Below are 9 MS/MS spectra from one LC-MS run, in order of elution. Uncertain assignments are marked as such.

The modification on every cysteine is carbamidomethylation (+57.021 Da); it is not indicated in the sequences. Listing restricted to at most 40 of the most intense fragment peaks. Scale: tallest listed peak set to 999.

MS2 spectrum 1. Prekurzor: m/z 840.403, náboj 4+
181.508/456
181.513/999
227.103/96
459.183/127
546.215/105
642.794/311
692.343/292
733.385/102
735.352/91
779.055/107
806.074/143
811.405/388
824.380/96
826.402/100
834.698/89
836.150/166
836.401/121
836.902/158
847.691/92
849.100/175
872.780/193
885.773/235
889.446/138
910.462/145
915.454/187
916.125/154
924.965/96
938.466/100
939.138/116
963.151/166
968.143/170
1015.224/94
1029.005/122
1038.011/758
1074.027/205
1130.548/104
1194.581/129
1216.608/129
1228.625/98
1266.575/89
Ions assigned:
* 1228.63 = y11
* 889.45 = y16++
* 924.97 = y17++ +A
* 1038.01 = y19++ +PE
* 692.34 = y19+++
* 1130.55 = y21++ +NA
* 1194.58 = y23++ +GA
* 885.77 = y26+++ +PGL
* 938.47 = y28+++ +AS
* 459.18 = b6
* 546.22 = b7 +S
* 1029.01 = y19-H2O++
* 1266.58 = b16-H2O
* 836.15 = precursor-NH3++++
* 836.40 = precursor-NH3++++ isotope
Suggested sequence: ASGDGASASPGLGANAPEATPDHVHDNSVSTISLR
Probability correct: 0.90
PTMs: none
Formula: C138H220N44O54
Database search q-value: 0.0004

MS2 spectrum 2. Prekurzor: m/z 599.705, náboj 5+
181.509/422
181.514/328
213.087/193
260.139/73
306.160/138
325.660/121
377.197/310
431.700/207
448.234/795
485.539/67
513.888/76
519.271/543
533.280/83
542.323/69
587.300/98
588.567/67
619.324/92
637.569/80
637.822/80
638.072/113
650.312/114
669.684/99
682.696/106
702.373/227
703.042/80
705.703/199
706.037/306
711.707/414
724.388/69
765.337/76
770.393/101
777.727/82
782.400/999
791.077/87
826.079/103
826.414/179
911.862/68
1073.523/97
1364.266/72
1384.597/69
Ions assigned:
* 306.16 = y2 +MR
* 377.20 = y3 +A
* 448.23 = y4 +A
* 519.27 = y5 +A
* 260.14 = y5++
* 650.31 = y6 +M
* 325.66 = y6++
* 765.34 = y7 +D
* 431.70 = y8++ +P
* 682.70 = b21+++
* 711.71 = b22+++ +S
* 782.40 = b24+++ +PD
* 826.08 = b25+++ +M
* 213.09 = internal-PD
* 826.41 = b25+++ isotope
Suggested sequence: KAAAAELDNAHLAVALRDAGSSPDMAAAMR
Probability correct: 0.90
PTMs: none
Formula: C124H208N40O42S2
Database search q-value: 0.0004

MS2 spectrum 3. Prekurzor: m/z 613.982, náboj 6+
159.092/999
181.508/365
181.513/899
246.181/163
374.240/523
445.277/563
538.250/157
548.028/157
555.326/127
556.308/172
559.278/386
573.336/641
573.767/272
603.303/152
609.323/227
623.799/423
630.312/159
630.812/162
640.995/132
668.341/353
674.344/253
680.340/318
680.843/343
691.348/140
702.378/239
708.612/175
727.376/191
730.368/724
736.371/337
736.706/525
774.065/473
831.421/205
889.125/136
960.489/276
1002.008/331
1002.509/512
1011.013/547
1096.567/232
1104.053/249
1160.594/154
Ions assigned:
* 246.18 = y2 +VK
* 374.24 = y4 +GA
* 445.28 = y5 +A
* 573.34 = y6 +Q
* 702.38 = y7 +E
* 831.42 = y8 +E
* 559.28 = y11++ +TGQ
* 623.80 = y12++ +E
* 680.34 = y13++ +L
* 538.25 = b11++
* 573.77 = b12++ +A
* 630.31 = b13++ +L
* 960.49 = b18++
* 1011.01 = b19++ +T
* 674.34 = b19+++
* 1104.05 = b20++ +W
* 736.37 = b20+++
* 1160.59 = b21++ +L
* 774.07 = b21+++
* 556.31 = y6-NH3
* 1002.01 = b19-H2O++
* 1002.51 = b19-NH3++
* 159.09 = imm. W
* 630.81 = b13++ isotope
* 680.84 = y13++ isotope
* 736.71 = b20+++ isotope
Suggested sequence: VADSTHHANAAALKQQYLTWLLETGQEEQAGAVK
Probability correct: 0.90
PTMs: none
Formula: C161H252N46O53
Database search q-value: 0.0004

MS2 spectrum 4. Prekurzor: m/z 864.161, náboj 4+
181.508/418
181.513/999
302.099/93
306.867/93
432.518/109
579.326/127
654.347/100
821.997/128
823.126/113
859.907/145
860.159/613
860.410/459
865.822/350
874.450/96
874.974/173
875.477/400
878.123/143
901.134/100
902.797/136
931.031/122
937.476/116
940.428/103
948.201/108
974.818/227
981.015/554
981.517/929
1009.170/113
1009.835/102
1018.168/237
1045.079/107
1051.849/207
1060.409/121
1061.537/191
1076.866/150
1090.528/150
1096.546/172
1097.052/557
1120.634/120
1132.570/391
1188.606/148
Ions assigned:
* 579.33 = y4
* 1120.63 = y9
* 874.97 = y15++
* 981.02 = y17++ +PD
* 654.35 = y17+++
* 1096.55 = y19++ +AC
* 1188.61 = y21++ +LA
* 902.80 = y25+++
* 974.82 = y27+++ +DT
* 302.10 = b3 +ADD
* 1060.41 = b11-H2O
* 859.91 = precursor-NH3++++
* 981.52 = y17++ isotope
Suggested sequence: ADDTEDTSGSVLAACPDPTGHHVLLVTDQYLR
Probability correct: 0.90
PTMs: only the fixed ones
Formula: C146H229N41O54S
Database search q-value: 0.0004

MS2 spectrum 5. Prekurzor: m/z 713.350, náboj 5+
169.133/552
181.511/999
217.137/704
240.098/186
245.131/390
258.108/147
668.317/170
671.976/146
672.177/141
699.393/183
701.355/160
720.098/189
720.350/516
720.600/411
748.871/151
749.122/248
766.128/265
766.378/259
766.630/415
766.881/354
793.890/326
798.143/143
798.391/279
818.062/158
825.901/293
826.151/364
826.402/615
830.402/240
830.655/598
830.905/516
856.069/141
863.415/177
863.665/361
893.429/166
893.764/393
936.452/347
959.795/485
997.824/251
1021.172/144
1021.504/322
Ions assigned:
* 668.32 = y6
* 798.39 = y14++
* 893.43 = y23+++
* 959.80 = y25+++ +AQ
* 1021.17 = y27+++ +AI
* 245.13 = b2 +LM
* 217.14 = a2
* 893.76 = y23+++ isotope
* 1021.50 = y27+++ isotope
Suggested sequence: LMEQAIAQLDFERGVEHVTQIHDYAGASMFR
Probability correct: 0.60

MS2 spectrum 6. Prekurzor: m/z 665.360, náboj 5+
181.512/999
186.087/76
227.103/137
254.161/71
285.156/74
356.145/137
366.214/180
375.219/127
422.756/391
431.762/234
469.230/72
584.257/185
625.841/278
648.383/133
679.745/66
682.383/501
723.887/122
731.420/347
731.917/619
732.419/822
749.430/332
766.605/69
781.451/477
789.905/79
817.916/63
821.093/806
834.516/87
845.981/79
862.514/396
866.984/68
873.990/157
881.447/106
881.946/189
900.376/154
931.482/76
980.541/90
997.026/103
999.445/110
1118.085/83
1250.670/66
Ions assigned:
* 980.54 = y8
* 1250.67 = y11 +GNV
* 625.84 = y11++
* 682.38 = y12++ +I
* 731.92 = y13++ +V
* 781.45 = y14++ +V
* 873.99 = y16++ +GQ
* 997.03 = y18++ +DM
* 1118.09 = y20++ +EI
* 821.09 = y22+++ +PE
* 254.16 = b2 +RP
* 648.38 = b6
* 749.43 = b7 +T
* 375.22 = b7++
* 862.51 = b8 +L
* 431.76 = b8++
* 881.45 = b16++
* 731.42 = b7-H2O
* 366.21 = b7-H2O++
* 422.76 = b8-H2O++
* 834.52 = a8
* 186.09 = internal-GQ
* 227.10 = internal-PE
* 285.16 = internal-GQV
* 356.15 = internal-PEE
* 469.23 = internal-LPEE
* 584.26 = internal-PEEID
* 732.42 = y13++ isotope
* 881.95 = b16++ isotope
Suggested sequence: RPPPSLTLPEEIDMGQVVIGNVKTEQVTFK
Probability correct: 0.90
PTMs: none
Formula: C148H244N38O46S
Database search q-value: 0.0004

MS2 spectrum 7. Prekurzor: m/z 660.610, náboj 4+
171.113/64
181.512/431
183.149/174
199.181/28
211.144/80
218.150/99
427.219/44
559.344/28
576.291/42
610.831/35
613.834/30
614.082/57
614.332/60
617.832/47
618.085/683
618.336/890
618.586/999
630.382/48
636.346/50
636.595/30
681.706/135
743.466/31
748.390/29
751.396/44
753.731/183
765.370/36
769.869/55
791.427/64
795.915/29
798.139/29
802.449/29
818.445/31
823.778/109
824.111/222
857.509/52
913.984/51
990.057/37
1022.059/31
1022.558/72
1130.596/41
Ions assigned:
* 218.15 = y2 +AK
* 559.34 = y5 +LLD
* 630.38 = y6 +A
* 743.47 = y7 +I
* 857.51 = y8 +N
* 1022.06 = y19++
* 681.71 = y19+++
* 753.73 = y21+++ +SE
* 791.43 = y22+++ +L
* 823.78 = y23+++ +P
* 618.09 = y23++++
* 171.11 = b2 +VA
* 990.06 = y19-CH4SO++
* 618.34 = y23++++ isotope
* 618.59 = y23++++ 2nd isotope
* 824.11 = y23+++ isotope
* 1022.56 = y19++ isotope
Suggested sequence: VAPLSEPLM[+15.9949]EHALGALHNIALLDAK
Probability correct: 0.90
PTMs: oxidation on M9
Formula: C118H195N31O35S
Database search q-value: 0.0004

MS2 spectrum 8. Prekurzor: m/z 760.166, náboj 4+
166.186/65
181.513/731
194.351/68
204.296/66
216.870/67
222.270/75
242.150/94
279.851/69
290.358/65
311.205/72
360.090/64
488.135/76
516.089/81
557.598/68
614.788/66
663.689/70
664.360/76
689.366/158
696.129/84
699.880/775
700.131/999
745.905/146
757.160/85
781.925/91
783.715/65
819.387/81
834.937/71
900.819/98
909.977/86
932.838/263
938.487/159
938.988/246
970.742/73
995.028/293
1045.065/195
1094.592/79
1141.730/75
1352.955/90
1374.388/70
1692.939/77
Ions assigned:
* 689.37 = y12++
* 745.91 = y13++ +I
* 909.98 = y17++
* 938.49 = y18++ +G
* 995.03 = y19++ +L
* 663.69 = y19+++
* 932.84 = y27+++
* 699.88 = y27++++
* 242.15 = b3 +AGL
* 700.13 = y27++++ isotope
* 938.99 = y18++ isotope
Suggested sequence: AGLPDGVLNLVLGDAAAIGHELVHSDTVRK
Probability correct: 0.60

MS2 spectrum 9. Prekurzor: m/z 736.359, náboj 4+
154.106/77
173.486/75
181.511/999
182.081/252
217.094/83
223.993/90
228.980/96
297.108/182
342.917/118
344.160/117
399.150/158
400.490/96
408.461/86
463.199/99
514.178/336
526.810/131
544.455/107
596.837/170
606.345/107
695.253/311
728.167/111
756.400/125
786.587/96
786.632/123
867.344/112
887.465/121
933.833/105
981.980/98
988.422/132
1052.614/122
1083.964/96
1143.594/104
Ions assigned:
* 182.08 = y1 +Y
* 297.11 = y2 +D
* 695.25 = y6
* 1052.61 = b10
* 526.81 = b10++
* 887.47 = b17++
* 596.84 = b12-H2O++
* 756.40 = b15-H2O++
* 399.15 = internal-PGDE
* 514.18 = internal-PGDED
Suggested sequence: LAVEADRIALASMTSIMPYTLPGDEDY
Probability correct: 0.60

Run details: Derived from Chlamydomonas reinhardtii. The study determines the structure of retrograde intraflagellar transport trains in Chlamydomonas cilia using cryo-electron tomography and in situ cross-linking mass spectrometry. Cilia from a temperature-sensitive dynein-2 mutant, shifted to the restrictive temperature to enrich retrograde trains, were cross-linked with DSSO during deciliation. Size-exclusion fractions of the digest were analysed by LC-MS in two independent preparations. Deciliated cilia cross-linked in situ with 1 mM DSSO, acetone precipitated, reduced, alkylated, digested with trypsin/LysC, C18 desalted, fractionated by Superdex 30 size exclusion chromatography; Orbitrap Eclipse LC-MS with FAIMS at several compensation voltages. Experimental condition: strain: CC-4422 (dhc1b-3, mt+); genotype: dhc1b-3 temperature-sensitive dynein-2 heavy chain mutant; material: cilia; treatment: 34 °C for 10 hours, in situ DSSO cross-linking; medium: Tris-acetate-phosphate (TAP); extract: DSSO cross-linked peptides, size exclusion chromatography fraction; fraction: SEC A4. Proteins were cut into peptides with trypsin. Analysis was carried out on Orbitrap Eclipse.